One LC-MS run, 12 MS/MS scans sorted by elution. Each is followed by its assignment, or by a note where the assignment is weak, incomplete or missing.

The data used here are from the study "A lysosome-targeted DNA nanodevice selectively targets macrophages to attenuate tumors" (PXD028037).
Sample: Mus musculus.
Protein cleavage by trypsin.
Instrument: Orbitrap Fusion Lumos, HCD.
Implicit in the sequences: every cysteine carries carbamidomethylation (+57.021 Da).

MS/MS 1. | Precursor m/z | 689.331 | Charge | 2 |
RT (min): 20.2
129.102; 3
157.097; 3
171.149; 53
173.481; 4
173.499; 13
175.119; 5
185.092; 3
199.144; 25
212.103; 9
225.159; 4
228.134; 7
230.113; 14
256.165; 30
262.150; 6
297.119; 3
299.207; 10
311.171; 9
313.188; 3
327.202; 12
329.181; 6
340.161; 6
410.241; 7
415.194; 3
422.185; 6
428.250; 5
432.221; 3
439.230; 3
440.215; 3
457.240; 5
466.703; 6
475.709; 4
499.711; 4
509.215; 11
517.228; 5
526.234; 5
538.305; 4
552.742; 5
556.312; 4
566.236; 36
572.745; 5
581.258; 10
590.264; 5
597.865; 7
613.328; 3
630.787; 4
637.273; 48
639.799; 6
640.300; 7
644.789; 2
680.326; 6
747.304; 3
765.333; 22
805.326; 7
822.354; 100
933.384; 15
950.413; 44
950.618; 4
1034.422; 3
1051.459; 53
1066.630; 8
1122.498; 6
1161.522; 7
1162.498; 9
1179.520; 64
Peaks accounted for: y1 175.119 | y2 262.150 | y3 422.185 | y4 509.215 | y5 566.236 | y6 637.273 | y7 765.333 | y8 822.354 | y9 950.413 | y9 2+ 475.709 | y10 1051.459 | y10 2+ 526.234 | y11 1122.498 | y12 1179.520 | y12 2+ 590.264 | y13 2+ 639.799 | b2 199.144 | b3 256.165 | b4 327.202 | b5 428.250 | b6 556.312 | b7 613.328 | y8-NH3 805.326 | y9-NH3 933.384 | y9-H2O 2+ 466.703 | y10-H2O 2+ 517.228 | y11-H2O 2+ 552.742 | y12-NH3 1162.498 | y12-H2O 2+ 581.258 | y13-H2O 2+ 630.787 | b5-H2O 410.241 | b6-H2O 538.305 | a2 171.149 | a4 299.207 | precursor-H2O 2+ 680.326 | VG-CO internal 129.102 | VG internal 157.097 | TQ-H2O internal 212.103 | VGA internal 228.134 | TQ internal 230.113 | VGAT internal 329.181 | TQGQ internal 415.194 | y13 2+ isotope 640.300
Plausible peptides:
- VVGATQGQAGSCSR | near certain, 99%
Molecular formula: C53H92N20O21S
Intensity explained: 87%
Protein: Eukaryotic translation initiation factor 4B (Eif4b, Q8BGD9)
Residues: 532-545
Organism: Mus musculus
Termini: one end was not made by the enzyme

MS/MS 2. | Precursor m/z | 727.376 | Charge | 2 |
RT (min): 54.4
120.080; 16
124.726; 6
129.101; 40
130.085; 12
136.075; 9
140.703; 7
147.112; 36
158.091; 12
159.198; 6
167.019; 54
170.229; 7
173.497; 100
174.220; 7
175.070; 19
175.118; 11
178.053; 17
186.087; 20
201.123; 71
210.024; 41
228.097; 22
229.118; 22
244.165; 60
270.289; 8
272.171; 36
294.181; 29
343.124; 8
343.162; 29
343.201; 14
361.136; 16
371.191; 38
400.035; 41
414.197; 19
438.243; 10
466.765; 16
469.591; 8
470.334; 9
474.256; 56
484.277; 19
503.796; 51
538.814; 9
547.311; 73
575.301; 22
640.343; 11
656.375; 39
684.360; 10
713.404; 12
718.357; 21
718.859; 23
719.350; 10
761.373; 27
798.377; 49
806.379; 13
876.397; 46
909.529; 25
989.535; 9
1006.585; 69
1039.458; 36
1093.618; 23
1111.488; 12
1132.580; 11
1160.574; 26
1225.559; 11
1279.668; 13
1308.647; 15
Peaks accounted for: y1 147.112 | y2 294.181 | y6 656.375 | y8 909.529 | y9 1006.585 | y9 2+ 503.796 | y10 1093.618 | y10 2+ 547.311 | y12 1279.668 | y12 2+ 640.343 | b2 175.070 | b4 361.136 | b8 798.377 | b12 1160.574 | y1-H2O 129.101 | y1-NH3 130.085 | b3-H2O 228.097 | b4-H2O 343.124 | a12 1132.580 | precursor-NH3 2+ 718.859 | SPPR internal 438.243 | imm(F) 120.080
Plausible peptides:
- SSADSPPRPPPAFK | near certain, 99%
Molecular formula: C65H100N18O20
Intensity explained: 38%
Protein: Reticulon-4 (Rtn4, Q99P72)
Residues: 12-25
Organism: Mus musculus
Termini: one end was not made by the enzyme

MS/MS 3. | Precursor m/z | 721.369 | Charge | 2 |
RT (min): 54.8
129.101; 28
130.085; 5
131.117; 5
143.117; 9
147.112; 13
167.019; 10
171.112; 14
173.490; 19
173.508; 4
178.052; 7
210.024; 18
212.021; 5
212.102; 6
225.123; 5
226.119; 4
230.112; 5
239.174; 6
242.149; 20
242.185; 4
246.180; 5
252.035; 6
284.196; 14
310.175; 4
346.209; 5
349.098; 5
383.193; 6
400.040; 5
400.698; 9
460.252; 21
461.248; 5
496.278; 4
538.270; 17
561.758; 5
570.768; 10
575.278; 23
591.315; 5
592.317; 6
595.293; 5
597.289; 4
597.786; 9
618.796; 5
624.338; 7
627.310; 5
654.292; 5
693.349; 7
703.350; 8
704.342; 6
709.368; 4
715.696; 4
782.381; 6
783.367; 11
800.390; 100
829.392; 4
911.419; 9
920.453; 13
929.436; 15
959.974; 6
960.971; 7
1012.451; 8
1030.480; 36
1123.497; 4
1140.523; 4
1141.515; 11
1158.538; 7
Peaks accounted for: y1 147.112 | y3 346.209 | y4 460.252 | y5 575.278 | y7 800.390 | y7 2+ 400.698 | y8 929.436 | y9 1030.480 | y10 1158.538 | b2 171.112 | b3 284.196 | y1-H2O 129.101 | y1-NH3 130.085 | y7-NH3 783.367 | y8-H2O 911.419 | y10-H2O 1140.523 | y10-NH3 1141.515 | y10-H2O 2+ 570.768 | y11-H2O 2+ 627.310 | b5-NH3 496.278 | b6-H2O 624.338 | a2 143.117 | QT-H2O internal 212.102 | PQ internal 226.119 | QT internal 230.112 | LQ internal 242.149
Plausible peptides:
- GLLQTEPQN[Deamidated]NQAK | very likely, 95%
Molecular formula: C60H100N18O23
Intensity explained: 61%
Protein: Mitochondrial fission 1 protein (Fis1, Q9CQ92)
Residues: 96-108
Organism: Mus musculus

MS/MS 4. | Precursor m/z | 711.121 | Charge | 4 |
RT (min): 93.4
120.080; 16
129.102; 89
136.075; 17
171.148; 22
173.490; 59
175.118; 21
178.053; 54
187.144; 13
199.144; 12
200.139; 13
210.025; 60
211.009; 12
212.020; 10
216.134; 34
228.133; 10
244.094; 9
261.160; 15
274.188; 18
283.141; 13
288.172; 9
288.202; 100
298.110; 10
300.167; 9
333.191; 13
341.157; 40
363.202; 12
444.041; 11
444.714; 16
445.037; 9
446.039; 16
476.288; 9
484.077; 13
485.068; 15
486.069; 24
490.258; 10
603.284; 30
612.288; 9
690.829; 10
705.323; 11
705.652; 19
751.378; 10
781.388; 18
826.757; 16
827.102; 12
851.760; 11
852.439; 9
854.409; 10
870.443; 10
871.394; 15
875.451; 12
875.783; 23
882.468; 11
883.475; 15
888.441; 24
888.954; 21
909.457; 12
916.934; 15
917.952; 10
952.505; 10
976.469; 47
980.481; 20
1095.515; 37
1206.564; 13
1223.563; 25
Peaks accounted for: y1 175.118 | y2 288.202 | y4 490.258 | y7 871.394 | y14 2+ 854.409 | y16 2+ 976.469 | y22 3+ 875.451 | b2 216.134 | b3 363.202 | b4 476.288 | y9-H2O 1095.515 | y12-NH3 2+ 690.829 | NGK internal 300.167 | imm(F) 120.080 | imm(Y) 136.075 | y22 3+ isotope 875.783
Plausible peptides:
- SKFLINGKPFYFQGVNKHEDSDIR selected as M+2 | very likely, 90%
Molecular formula: C130H195N35O37
Intensity explained: 29%
Protein: Beta-glucuronidase (Gusb, P12265)
Residues: 330-353
Organism: Mus musculus

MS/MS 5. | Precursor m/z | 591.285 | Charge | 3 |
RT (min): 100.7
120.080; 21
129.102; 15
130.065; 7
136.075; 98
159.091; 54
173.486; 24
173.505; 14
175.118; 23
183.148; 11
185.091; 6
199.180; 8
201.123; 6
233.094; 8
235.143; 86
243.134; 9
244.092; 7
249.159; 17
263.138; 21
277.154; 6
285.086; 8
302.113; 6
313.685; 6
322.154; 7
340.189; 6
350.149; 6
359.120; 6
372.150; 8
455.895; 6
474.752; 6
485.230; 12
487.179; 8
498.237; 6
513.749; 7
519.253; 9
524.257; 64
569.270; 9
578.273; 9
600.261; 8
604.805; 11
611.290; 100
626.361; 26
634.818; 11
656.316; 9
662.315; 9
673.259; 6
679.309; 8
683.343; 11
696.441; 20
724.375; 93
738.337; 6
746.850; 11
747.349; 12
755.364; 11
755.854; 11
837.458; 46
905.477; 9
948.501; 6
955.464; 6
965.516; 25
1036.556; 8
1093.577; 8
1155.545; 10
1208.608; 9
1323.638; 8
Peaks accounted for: y1 175.118 | y4 524.257 | y5 611.290 | y6 724.375 | y7 837.458 | y8 965.516 | y9 1036.556 | y10 1093.577 | y11 1208.608 | y11 2+ 604.805 | y12 1323.638 | y12 2+ 662.315 | y13 2+ 755.364 | b2 263.138 | y8-NH3 2+ 474.752 | y13-NH3 2+ 746.850 | a2 235.143 | SP internal 185.091 | IS internal 201.123 | N[Deamidated]GA internal 244.092 | WD internal 302.113 | SPH internal 322.154 | YW internal 350.149 | DN[Deamidated]GA internal 359.120 | N[Deamidated]GAQ internal 372.150 | imm(Y) 136.075 | imm(W) 159.091 | y13-NH3 2+ isotope 747.349
Plausible peptides:
- VYWDN[Deamidated]GAQIISPHDR | near certain, 99%
Molecular formula: C79H114N22O25
Intensity explained: 67%
Protein: Phosphopentomutase (Pgm2, Q7TSV4)
Residues: 184-198
Organism: Mus musculus

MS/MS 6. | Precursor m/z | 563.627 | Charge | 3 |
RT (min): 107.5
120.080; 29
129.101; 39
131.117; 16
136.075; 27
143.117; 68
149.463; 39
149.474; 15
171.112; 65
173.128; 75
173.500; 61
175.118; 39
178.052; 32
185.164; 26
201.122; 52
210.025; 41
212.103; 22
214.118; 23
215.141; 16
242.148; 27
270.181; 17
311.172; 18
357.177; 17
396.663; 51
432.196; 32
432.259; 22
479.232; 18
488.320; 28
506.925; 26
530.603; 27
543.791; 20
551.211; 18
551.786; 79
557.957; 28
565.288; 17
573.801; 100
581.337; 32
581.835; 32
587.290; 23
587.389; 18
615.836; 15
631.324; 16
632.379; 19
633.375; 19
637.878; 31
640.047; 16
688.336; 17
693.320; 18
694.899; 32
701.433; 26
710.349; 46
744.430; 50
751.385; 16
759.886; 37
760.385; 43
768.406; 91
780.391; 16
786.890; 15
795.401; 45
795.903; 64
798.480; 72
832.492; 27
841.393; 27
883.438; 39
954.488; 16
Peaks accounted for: y1 175.118 | y4 488.320 | y5 587.389 | y6 701.433 | y7 798.480 | y11 2+ 631.324 | y13 2+ 710.349 | y14 2+ 759.886 | y14 3+ 506.925 | y15 2+ 795.401 | y15 3+ 530.603 | b2 171.112 | b3 270.181 | y15-NH3 2+ 786.890 | a2 143.117 | precursor-NH3 3+ 557.957 | PNV internal 311.172 | y14 2+ isotope 760.385 | y15 2+ isotope 795.903
Plausible peptides:
- VAVSADPNVPNVIVTR + a calcium ion in place of two protons (+37.947 Da) (site open) | very likely, 90%
Protein: Rho GDP-dissociation inhibitor 1 (Arhgdia, Q99PT1)
Residues: 59-74
Organism: Mus musculus

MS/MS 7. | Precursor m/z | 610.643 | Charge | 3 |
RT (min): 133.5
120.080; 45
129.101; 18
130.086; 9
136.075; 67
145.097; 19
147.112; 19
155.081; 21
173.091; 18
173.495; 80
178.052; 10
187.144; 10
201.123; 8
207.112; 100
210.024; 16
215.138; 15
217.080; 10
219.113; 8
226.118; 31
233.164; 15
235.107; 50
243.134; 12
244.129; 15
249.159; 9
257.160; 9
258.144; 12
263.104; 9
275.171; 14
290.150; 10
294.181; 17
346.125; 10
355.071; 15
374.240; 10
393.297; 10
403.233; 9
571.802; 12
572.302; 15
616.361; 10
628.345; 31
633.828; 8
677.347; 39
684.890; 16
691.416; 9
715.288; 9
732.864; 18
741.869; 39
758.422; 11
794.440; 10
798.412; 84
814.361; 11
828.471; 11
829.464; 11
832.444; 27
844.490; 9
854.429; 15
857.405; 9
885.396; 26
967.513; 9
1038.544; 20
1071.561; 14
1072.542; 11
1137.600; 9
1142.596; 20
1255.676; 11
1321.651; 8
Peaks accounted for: y1 147.112 | y2 275.171 | y3 374.240 | y5 616.361 | y7 854.429 | y8 967.513 | y9 1038.544 | y10 1137.600 | y11 2+ 633.828 | y12 2+ 677.347 | y13 2+ 741.869 | y14 2+ 798.412 | b2 235.107 | y1-H2O 129.101 | y1-NH3 130.086 | y2-H2O 257.160 | y2-NH3 258.144 | y13-H2O 2+ 732.864 | a2 207.112 | IS internal 201.123 | LE-CO internal 215.138 | ES internal 217.080 | LE internal 243.134 | ESE internal 346.125 | imm(Y) 136.075
Plausible peptides:
- AYLESEVAISEELVQK, carrying a sodium ion in place of a proton (+21.982 Da) at an undetermined site | very likely, 90%
Protein: Reticulon-4 (Rtn4, Q99P72)
Residues: 1045-1060
Organism: Mus musculus

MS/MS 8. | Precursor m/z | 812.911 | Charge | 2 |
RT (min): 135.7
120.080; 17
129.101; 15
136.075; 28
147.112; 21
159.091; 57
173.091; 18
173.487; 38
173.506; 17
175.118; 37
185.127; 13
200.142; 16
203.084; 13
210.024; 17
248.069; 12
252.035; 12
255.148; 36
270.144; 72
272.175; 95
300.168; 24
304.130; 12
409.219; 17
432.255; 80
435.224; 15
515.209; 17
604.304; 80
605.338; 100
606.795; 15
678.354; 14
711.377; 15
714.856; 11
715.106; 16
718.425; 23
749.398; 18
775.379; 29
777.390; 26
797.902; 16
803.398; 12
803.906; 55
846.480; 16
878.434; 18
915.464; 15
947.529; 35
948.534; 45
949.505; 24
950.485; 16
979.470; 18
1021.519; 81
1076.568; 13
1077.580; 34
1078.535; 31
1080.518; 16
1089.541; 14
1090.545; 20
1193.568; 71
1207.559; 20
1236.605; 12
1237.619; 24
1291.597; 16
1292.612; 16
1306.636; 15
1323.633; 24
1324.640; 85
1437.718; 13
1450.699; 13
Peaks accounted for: no ion series assigned
Plausible peptides: not identified

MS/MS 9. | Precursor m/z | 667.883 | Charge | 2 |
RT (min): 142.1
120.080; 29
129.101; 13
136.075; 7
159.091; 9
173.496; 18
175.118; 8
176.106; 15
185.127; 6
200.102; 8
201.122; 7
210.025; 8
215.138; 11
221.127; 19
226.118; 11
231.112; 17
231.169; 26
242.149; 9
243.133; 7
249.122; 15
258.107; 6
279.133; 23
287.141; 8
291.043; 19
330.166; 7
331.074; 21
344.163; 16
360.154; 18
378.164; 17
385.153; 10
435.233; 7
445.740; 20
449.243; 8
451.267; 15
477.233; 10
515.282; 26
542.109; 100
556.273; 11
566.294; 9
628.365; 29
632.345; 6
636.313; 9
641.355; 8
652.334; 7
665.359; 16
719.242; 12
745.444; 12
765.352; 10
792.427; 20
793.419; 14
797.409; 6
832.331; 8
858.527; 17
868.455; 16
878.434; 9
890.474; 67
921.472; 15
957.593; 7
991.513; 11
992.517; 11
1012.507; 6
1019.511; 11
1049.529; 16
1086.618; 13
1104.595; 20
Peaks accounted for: y2 231.169 | y7 745.444 | y8 858.527 | y9 957.593 | b2 249.122 | b3 378.164 | b4 477.233 | b9 991.513 | b10 1104.595 | b2-H2O 231.112 | b3-H2O 360.154 | a2 221.127 | TEV internal 330.166 | imm(F) 120.080 | b9 isotope 992.517
Plausible peptides:
- FTEVLKTN[Deamidated]GLLV | very likely, 95%
Molecular formula: C62H103N13O19
Intensity explained: 24%

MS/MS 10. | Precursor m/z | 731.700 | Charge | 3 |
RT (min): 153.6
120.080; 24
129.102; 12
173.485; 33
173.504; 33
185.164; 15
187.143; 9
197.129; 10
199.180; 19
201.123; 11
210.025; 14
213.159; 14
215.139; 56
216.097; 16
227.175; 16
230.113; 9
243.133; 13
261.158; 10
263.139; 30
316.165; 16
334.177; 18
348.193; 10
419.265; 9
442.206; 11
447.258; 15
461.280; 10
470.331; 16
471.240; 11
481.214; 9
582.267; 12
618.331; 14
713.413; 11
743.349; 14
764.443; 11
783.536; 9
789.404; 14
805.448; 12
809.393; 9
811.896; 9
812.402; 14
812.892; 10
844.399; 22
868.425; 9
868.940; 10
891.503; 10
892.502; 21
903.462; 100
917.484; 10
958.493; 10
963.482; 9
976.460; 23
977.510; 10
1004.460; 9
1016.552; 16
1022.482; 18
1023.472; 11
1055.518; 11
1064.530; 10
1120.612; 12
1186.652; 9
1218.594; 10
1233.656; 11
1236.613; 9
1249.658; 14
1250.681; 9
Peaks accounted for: y2 263.139 | y3 334.177 | y4 471.240 | y7 743.349 | y8 844.399 | y16 2+ 811.896 | y17 2+ 868.425 | b2 243.133 | b10 1022.482 | b12 1236.613 | b10-H2O 1004.460 | b12-H2O 1218.594 | a2 215.139 | y16 2+ isotope 812.402
Plausible peptides:
- EISQLGISGDITLTSANHAMI, carrying a sodium ion in place of a proton (+21.982 Da) at an undetermined site | very likely, 90%
Protein: Galectin-3 (Lgals3, P16110)
Residues: 244-264
Organism: Mus musculus

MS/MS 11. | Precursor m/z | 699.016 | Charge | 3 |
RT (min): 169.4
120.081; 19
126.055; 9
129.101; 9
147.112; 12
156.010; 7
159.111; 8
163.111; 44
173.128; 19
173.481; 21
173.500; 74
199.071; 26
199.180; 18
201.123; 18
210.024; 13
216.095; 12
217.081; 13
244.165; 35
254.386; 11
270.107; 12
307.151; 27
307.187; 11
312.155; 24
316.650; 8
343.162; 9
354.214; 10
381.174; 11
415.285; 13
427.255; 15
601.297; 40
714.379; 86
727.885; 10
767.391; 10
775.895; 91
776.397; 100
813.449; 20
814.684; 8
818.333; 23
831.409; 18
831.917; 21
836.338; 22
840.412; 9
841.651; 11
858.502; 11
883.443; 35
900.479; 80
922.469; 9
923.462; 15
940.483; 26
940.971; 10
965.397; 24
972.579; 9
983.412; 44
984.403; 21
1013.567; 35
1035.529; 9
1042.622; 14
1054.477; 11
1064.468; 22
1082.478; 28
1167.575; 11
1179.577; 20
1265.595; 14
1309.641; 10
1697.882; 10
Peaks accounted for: y1 147.112 | y2 244.165 | y5 601.297 | y6 714.379 | y7 813.449 | y8 900.479 | y9 1013.567 | y14 2+ 775.895 | y16 2+ 883.443 | b2 217.081 | b8 836.338 | b9 983.412 | b10 1082.478 | y1-H2O 129.101 | y3-H2O 354.214 | y14-NH3 2+ 767.391 | y15-NH3 2+ 831.409 | b2-H2O 199.071 | b3-H2O 312.155 | b8-H2O 818.333 | b9-H2O 965.397 | b10-H2O 1064.468 | a10 1054.477 | SL-CO internal 173.128 | SL internal 201.123 | LND internal 343.162 | imm(F) 120.081 | y14 2+ isotope 776.397 | y15-NH3 2+ isotope 831.917
Plausible peptides:
- ESLSQPGDFVLSVLNDQPK plus a sodium ion in place of a proton (+21.982 Da), site not determined | very likely, 90%
Protein: Tyrosine-protein phosphatase non-receptor type 6 (Ptpn6, P29351)
Residues: 137-155
Organism: Mus musculus

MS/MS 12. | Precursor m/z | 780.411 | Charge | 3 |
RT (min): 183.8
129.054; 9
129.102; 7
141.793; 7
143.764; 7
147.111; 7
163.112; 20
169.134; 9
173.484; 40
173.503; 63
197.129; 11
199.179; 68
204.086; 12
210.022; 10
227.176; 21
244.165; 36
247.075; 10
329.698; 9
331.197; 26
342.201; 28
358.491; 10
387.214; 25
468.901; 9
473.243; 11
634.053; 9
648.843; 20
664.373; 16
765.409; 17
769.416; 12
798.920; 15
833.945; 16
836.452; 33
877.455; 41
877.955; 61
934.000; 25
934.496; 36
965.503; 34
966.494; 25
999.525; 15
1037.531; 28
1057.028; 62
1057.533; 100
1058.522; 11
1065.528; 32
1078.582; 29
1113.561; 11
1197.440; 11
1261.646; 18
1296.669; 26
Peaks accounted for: no ion series assigned
Plausible peptides: no peptide assigned